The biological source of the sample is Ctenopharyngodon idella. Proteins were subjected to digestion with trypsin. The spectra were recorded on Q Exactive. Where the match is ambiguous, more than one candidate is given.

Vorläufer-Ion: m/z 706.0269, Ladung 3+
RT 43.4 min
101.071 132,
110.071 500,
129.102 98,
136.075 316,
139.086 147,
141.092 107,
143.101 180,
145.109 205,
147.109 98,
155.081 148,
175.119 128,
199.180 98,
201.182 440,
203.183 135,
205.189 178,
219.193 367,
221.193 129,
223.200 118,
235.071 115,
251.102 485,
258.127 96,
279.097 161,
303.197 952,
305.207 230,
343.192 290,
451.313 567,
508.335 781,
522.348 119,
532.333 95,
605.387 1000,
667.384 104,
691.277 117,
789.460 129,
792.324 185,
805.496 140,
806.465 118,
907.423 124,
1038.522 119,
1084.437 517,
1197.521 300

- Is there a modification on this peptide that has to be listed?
  Yes. What should be reported: an iTRAQ 8-plex tag on K16.

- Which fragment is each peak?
  immonium H at 110.071 | immonium Y at 136.075 | int PG at 155.081 | a2 at 251.102 | b2 at 279.097 | y3^2 at 303.197 | tag ion at 305.207 | y1 at 451.313 | y2 at 508.335 | y3 at 605.387 | b6 at 691.277 | b7 at 792.324 | y5 at 806.465 | b9 at 1084.437 | b10 at 1197.521

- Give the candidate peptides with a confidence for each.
  DYFGAHTYELLSNPGK(+304.21)
P(correct): 0.99
Could also be: -

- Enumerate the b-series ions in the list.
  b2, b6, b7, b9 and b10.

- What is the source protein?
  6-phosphogluconate dehydrogenase, decarboxylating (6GPD, A0A140ZY65), residues 254 to 269.

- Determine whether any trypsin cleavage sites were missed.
  Count: 0.

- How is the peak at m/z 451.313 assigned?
  The ion y1 gives the peak at m/z 451.313; it corresponds to the last residue (K), charge 1+.